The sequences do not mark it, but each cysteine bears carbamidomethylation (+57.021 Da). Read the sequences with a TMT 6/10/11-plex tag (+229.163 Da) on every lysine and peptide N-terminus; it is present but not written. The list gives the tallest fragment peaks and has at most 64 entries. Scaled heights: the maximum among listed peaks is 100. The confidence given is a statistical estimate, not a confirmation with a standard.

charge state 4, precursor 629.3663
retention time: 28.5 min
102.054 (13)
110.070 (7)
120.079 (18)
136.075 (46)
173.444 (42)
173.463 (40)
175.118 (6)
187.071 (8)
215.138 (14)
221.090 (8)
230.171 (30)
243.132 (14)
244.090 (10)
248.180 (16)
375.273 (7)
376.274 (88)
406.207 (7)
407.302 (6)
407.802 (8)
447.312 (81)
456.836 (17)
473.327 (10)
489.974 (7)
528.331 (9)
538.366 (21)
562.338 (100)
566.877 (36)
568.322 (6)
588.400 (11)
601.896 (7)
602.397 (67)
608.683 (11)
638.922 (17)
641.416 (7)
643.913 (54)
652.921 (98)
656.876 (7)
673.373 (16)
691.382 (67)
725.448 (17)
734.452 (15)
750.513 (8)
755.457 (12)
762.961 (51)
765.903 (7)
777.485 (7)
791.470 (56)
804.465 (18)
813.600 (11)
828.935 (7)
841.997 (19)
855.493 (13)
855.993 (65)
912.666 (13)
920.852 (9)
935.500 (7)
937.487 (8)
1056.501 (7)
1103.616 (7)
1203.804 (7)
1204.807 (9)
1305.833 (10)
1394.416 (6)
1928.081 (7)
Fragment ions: 376.274: y1, 447.312: y2, 562.338: y3, 691.382: y4, 804.465: y5, 813.600: b3, 407.302: b3++, 912.666: b4, 456.836: b4++, 538.366: b5++, 566.877: b6++, 602.397: b7++, 652.921: b8++, 734.452: b9++, 762.961: b10++, 791.470: b11++, 855.993: b12++, 673.373: y4-H2O, 643.913: b8-H2O++, 725.448: b9-H2O++, 187.071: internal-GE, 215.138: internal-EL-CO, 221.090: internal-YG, 243.132: internal-EL, 102.054: immonium E, 136.075: immonium Y, 230.171: whole tag
Best candidate: KILVYGATYGGELEDAK (0.99)
Mods: only the fixed ones
Chemical formula: C107[13C]12H191N22[15N]3O33
Calculated monoisotopic mass: 2513.4350 Da
Precursor mass error: +0.4 ppm
Intensity explained: 72%
Measured neutral mass: 2513.436 Da

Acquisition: Sample organism: Arabidopsis thaliana. Sample details: material: seedling. Proteins were subjected to digestion with trypsin. Fragmentation: HCD; instrument: Q Exactive.